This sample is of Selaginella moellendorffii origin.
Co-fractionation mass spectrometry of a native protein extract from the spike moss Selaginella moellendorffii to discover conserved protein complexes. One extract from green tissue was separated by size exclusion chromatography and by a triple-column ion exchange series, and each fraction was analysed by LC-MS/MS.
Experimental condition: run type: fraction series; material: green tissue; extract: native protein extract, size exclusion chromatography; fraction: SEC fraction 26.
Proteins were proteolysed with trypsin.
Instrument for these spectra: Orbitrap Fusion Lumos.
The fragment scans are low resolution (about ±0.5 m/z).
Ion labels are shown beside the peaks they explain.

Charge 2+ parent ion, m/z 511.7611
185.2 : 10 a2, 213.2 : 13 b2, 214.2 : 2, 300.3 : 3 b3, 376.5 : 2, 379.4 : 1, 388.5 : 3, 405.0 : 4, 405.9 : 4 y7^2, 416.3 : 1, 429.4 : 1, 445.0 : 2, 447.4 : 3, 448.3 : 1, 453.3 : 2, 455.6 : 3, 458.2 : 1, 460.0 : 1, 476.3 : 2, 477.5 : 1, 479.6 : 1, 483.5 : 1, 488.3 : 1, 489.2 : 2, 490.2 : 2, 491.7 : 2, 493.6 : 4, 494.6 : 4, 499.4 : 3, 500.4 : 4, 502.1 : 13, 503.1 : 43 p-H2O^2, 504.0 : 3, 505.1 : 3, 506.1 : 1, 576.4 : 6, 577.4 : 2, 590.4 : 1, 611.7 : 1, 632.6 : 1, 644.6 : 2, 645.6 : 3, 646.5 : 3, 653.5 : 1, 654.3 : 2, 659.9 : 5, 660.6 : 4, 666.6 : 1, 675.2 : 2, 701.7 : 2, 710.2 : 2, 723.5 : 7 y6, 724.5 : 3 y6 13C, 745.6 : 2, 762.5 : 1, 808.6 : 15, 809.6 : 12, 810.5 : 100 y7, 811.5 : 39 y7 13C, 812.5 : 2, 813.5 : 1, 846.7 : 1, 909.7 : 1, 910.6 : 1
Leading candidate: LVSFEDNAK (prob. 90%)
Modifications: none | Theoretical neutral mass: 1021.5080 Da | Precursor mass error: -0.4 ppm | Backbone bonds with an ion: 2 of 8 | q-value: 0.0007 | Stretches of unproven order: L1-V2, F4-K9